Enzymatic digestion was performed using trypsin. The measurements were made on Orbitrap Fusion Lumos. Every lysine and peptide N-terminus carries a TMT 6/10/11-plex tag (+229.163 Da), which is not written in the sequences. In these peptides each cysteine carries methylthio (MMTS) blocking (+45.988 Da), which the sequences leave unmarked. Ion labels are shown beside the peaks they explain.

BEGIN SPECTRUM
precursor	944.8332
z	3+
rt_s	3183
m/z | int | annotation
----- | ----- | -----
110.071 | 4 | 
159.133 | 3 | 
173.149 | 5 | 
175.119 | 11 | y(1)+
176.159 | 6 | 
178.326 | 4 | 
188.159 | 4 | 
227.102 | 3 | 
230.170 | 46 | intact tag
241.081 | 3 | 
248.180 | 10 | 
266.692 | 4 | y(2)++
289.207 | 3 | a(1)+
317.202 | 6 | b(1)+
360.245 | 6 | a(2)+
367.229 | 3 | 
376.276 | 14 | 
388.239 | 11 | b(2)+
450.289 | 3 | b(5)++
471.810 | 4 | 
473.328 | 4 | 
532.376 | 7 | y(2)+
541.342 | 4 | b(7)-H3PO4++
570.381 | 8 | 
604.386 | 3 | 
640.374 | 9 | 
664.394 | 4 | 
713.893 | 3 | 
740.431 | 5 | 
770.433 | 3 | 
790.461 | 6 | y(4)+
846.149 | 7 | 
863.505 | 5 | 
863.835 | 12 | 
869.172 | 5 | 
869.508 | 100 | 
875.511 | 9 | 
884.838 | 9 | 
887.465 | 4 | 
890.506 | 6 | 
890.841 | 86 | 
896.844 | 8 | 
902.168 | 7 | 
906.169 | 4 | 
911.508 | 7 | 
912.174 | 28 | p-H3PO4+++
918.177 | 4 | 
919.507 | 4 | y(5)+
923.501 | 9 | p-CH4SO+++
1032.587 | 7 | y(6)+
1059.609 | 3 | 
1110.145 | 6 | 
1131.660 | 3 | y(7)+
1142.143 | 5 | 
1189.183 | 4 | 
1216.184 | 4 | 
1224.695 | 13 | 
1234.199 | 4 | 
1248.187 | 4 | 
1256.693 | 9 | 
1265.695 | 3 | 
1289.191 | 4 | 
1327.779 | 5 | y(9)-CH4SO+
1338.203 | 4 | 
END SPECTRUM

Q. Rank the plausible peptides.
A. SAPGKLS[Phospho]M[Oxidation]DM[Oxidation]LVLEEEKR - 99%

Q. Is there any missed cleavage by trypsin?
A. No cut occurred after K5 and K17, so the count is 2.